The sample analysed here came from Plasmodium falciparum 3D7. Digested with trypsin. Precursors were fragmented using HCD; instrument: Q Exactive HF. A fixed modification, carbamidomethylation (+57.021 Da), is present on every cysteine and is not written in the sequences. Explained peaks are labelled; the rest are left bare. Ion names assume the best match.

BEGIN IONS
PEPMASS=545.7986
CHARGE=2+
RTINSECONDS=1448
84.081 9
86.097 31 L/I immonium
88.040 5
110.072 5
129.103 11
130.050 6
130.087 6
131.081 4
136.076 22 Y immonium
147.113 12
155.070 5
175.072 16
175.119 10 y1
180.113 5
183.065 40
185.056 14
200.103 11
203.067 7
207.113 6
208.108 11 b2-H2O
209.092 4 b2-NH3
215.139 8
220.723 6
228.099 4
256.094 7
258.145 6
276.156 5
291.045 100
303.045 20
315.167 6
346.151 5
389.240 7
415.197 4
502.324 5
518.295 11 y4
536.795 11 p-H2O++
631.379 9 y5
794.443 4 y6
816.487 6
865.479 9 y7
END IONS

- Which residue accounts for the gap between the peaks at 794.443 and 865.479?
  The peaks are 71.036 apart, matching alanine (A) with residue mass 71.037.

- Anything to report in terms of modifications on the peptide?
  No reportable modification.

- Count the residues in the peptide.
  Peptide length = 9 residues.

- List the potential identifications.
  QPAYLTLER, fairly high, 95%

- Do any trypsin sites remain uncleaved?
  No missed cleavages.

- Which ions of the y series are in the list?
  y1, y4, y5, y6 and y7.

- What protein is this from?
  Rab GDP dissociation inhibitor (PF3D7_1242800, Q8I501), residues 208 to 216.

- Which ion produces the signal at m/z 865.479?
  At m/z 865.479 the ion is y7, which denotes the last 7 residues (AYLTLER), charge 1+.